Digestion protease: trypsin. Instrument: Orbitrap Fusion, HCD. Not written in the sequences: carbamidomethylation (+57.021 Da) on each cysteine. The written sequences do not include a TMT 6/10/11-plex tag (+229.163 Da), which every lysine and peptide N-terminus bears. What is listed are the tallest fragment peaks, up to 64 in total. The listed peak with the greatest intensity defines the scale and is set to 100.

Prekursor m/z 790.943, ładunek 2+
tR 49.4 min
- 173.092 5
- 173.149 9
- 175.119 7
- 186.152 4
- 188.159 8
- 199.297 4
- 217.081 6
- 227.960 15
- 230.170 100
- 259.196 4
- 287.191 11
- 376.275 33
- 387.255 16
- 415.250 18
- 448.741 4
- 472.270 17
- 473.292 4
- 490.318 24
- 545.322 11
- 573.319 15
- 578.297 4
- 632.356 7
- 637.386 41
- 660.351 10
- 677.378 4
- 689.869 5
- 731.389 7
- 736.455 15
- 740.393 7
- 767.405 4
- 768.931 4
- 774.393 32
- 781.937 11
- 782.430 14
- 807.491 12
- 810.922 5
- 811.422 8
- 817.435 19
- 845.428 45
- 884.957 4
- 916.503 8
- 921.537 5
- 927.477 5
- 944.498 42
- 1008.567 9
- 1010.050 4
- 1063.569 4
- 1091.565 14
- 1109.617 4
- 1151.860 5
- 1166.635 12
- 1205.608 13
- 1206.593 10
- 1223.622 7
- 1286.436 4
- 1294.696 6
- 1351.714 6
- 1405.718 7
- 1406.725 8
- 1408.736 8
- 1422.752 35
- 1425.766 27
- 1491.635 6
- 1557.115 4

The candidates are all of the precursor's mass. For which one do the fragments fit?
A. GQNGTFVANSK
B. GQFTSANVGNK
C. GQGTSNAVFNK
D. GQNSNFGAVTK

GQGTSNAVFNK, candidate C.

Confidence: confident, 99%
Fragment assignments: 230.170 whole tag, 259.196 a1, 287.191 b1, 376.275 y1, 387.255 a2, 415.250 b2, 472.270 b3, 473.292 y2-NH3, 490.318 y2, 545.322 a4, 573.319 b4, 632.356 a5, 637.386 y3, 660.351 b5, 736.455 y4, 774.393 b6, 781.937 precursor-H2O^2+, 782.430 precursor-NH3^2+, 807.491 y5, 817.435 a7, 845.428 b7, 916.503 a8, 921.537 y6, 927.477 b8-NH3, 944.498 b8, 1008.567 y7, 1063.569 a9, 1091.565 b9, 1109.617 y8, 1166.635 y9, 1205.608 b10, 1294.696 y10